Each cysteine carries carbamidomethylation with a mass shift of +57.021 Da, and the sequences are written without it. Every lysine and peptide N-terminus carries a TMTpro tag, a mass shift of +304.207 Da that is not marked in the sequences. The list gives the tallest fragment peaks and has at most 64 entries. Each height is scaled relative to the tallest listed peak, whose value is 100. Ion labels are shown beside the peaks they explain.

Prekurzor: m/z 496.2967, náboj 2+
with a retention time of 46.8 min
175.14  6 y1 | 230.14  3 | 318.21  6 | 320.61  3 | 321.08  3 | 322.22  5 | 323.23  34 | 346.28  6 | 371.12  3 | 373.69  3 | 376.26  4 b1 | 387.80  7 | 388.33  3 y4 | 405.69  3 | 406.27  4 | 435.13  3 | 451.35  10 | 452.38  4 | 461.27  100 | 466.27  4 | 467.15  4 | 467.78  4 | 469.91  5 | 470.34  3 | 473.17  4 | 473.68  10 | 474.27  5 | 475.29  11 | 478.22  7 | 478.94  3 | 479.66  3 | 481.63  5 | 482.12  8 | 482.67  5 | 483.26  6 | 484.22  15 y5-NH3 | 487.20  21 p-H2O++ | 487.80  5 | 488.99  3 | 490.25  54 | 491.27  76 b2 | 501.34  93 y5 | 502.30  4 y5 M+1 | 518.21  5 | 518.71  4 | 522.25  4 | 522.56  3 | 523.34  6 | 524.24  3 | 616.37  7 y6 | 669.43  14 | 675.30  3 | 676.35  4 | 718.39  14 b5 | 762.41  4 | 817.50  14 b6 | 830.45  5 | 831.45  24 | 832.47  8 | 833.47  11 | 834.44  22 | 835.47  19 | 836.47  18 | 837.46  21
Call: ADLGGVR
Conf.: 60%
Also possible: ADIGGVR (35%)
Measured neutral mass: 990.579 Da

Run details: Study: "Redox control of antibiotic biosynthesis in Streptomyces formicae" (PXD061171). In terms of species, the sample is from Streptomyces formicae. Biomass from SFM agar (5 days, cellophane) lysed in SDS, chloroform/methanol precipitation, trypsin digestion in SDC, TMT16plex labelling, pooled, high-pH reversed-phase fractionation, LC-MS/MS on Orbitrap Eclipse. Enzyme used for proteolysis: trypsin. Data were collected with CID fragmentation on Orbitrap Eclipse. The fragment scans are low resolution (about ±0.5 m/z).